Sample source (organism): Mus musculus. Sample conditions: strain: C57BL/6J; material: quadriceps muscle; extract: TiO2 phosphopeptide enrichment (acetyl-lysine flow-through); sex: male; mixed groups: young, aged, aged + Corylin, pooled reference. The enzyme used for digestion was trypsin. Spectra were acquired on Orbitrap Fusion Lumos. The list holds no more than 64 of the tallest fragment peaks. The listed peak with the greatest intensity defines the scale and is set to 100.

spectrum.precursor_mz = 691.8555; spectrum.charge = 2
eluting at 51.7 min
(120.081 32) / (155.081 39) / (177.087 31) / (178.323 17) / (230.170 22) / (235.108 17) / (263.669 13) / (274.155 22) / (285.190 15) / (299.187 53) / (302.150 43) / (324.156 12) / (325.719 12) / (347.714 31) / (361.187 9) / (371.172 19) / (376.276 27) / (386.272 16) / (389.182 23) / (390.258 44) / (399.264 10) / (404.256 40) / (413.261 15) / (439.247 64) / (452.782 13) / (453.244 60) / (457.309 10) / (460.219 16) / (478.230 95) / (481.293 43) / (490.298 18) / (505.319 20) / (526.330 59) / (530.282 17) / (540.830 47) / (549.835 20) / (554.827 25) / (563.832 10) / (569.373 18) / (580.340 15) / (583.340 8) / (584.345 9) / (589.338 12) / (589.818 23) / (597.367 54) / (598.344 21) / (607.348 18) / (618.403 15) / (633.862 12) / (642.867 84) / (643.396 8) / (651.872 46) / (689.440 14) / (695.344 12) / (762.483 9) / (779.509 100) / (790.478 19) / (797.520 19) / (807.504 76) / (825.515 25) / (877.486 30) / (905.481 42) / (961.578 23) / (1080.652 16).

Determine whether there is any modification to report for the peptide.
Yes. Modification entry: a TMT 6/10/11-plex tag on the N-terminus and phosphorylation on S3.

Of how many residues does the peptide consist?
The peptide is 11 residues long.

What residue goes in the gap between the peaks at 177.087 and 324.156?
Delta = 147.069; match: phenylalanine (F) (residue mass 147.068).

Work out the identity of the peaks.
120.081 (immonium F), 155.081 (internal-PG), 177.087 (y(2)), 230.170 (intact tag), 235.108 (internal-FS), 302.150 (internal-PGF), 324.156 (y(3)), 347.714 (b(5)-H3PO4 2+), 386.272 (b(1)), 389.182 (internal-PGFS), 404.256 (b(6)-H3PO4 2+), 452.782 (b(7)-H3PO4 2+), 453.244 (b(6) 2+), 457.309 (b(2)), 460.219 (y(5)-H2O), 478.230 (y(5)), 481.293 (b(8)-H3PO4 2+), 526.330 (b(3)-H3PO4), 530.282 (b(8) 2+), 554.827 (b(9)-H3PO4 2+), 597.367 (b(4)-H3PO4), 598.344 (b(10)-H3PO4 2+), 642.867 (prec-H3PO4 2+), 695.344 (b(4)), 807.504 (b(6)-H3PO4), 877.486 (a(6)), 905.481 (b(6)), 961.578 (b(8)-H3PO4)

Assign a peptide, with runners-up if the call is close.
1. (+229.16)-RAS(+79.97)APLPGFSA - high, 99%

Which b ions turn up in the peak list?
b1, b2, b4, b6 and b8.

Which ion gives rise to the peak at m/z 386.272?
mz=386.272; ion=b(1); description=the first residue (R), charge 1+

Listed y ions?
y2, y3 and y5.